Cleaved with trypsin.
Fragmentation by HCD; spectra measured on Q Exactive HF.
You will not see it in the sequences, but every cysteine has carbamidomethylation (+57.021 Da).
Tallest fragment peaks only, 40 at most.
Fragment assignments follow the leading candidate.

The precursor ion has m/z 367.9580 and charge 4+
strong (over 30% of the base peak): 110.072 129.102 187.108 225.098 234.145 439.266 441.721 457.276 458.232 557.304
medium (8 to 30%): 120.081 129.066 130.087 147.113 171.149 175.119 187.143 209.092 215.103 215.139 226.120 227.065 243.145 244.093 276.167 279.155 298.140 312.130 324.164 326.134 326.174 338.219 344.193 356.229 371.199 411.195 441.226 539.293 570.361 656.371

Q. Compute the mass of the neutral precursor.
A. The m/z less the proton mass (1.00728), all multiplied by 4, is 1467.803 Da.

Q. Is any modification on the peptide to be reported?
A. Negative.

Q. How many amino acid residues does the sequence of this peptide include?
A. Peptide length = 13 residues.

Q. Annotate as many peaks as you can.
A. y1 at 147.113, y2 at 234.145, y3 at 371.199, y4 at 458.232, y5 at 557.304, y5^2 at 279.155, y6 at 656.371, b2 at 243.145, b3 at 356.229, b4 at 457.276, b5 at 570.361, y1-18 at 129.102, y1-17 at 130.087, y5-18 at 539.293, y8-18^2 at 441.226, y8-17^2 at 441.721, b2-17 at 226.120, b3-18 at 338.219, b4-18 at 439.266, int(VS) at 187.108, int(IT-28) at 187.143, int(DV) at 215.103, int(IT) at 215.139, int(SH) at 225.098, int(QD) at 244.093, int(SHS) at 312.130, int(VSH) at 324.164, immonium H at 110.072

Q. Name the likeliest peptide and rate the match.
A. NKITLQDVVSHSK
Reliability: high

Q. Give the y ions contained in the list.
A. y1, y2, y3, y4, y5 and y6.

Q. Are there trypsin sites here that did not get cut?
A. 1 skipped, after K2.

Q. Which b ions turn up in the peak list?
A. b2, b3, b4 and b5.